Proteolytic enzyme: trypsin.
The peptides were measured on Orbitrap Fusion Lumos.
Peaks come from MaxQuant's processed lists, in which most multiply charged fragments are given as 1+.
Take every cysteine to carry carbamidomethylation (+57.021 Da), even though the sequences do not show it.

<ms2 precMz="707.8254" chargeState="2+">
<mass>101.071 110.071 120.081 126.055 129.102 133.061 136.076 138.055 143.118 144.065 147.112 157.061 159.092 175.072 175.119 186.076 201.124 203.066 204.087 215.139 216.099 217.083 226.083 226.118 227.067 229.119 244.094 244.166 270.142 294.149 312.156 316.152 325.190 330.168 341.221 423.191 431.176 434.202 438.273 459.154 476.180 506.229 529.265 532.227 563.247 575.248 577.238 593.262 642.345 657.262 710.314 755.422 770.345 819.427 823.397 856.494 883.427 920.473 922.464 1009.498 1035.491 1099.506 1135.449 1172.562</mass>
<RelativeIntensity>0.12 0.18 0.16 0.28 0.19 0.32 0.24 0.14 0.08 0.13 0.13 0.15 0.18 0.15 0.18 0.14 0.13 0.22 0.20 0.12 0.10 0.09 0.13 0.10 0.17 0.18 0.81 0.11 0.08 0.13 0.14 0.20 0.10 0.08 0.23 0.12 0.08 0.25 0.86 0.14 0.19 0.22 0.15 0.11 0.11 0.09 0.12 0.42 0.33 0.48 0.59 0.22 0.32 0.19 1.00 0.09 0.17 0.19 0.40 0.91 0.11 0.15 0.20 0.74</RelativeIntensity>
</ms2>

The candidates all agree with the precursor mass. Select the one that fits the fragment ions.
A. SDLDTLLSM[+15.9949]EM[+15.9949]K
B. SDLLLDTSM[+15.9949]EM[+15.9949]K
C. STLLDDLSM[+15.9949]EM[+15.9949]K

The answer is A. b and y ion matches: 11 for A, 7 for B and 5 for C.

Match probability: 99%
Explained peaks: 147.112 y1 +K, 294.149 y2 +M[+15.9949], 423.191 y3 +E, 657.262 y5 +SM[+15.9949], 770.345 y6 +L, 883.427 y7 +L, 1099.506 y9 +DT, 203.066 b2 +SD, 316.152 b3 +L, 431.176 b4 +D, 532.227 b5 +T, 129.102 y1-H2O, 506.229 y4-CH4SO, 593.262 y5-CH4SO, 819.427 y7-CH4SO, 920.473 y8-CH4SO, 175.072 a2